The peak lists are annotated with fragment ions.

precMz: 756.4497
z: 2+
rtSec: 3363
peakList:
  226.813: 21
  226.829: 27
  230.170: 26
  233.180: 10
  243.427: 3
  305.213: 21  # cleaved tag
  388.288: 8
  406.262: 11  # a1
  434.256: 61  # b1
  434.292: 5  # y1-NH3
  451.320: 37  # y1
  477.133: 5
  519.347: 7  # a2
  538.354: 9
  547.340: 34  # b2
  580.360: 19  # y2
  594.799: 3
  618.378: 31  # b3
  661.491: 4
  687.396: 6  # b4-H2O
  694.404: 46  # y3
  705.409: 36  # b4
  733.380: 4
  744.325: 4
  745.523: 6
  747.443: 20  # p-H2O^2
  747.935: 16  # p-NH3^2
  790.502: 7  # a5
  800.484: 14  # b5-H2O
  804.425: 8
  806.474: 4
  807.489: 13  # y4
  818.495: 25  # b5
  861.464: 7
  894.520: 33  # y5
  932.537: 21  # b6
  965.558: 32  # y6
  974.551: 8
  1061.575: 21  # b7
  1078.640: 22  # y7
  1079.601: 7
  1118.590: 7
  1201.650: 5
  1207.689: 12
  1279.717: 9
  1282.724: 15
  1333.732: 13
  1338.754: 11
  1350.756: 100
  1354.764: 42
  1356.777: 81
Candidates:
* [+304.2071]-EIASLNEK[+304.2071] (low, 60%)
* [+304.2071]-ELASLNEK[+304.2071] (very low, 35%)
These differ only by I and L, which have the same mass.
Precursor neutral mass: 1510.885 Da

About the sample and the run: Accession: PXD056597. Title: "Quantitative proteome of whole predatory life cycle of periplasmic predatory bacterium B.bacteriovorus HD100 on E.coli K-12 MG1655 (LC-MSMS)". Organism of origin: Bdellovibrio bacteriovorus HD100. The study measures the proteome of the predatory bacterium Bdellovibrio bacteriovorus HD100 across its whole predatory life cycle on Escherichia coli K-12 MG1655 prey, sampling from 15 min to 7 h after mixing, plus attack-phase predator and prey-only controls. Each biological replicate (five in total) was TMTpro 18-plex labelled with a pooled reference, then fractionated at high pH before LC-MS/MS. Recorded for this sample: strain: HD100 and K-12 MG1655; material: cell pellet; genotype: wild type; medium: Ca/HEPES buffer. Protein digestion was performed with trypsin. The instrument was Orbitrap Fusion Lumos.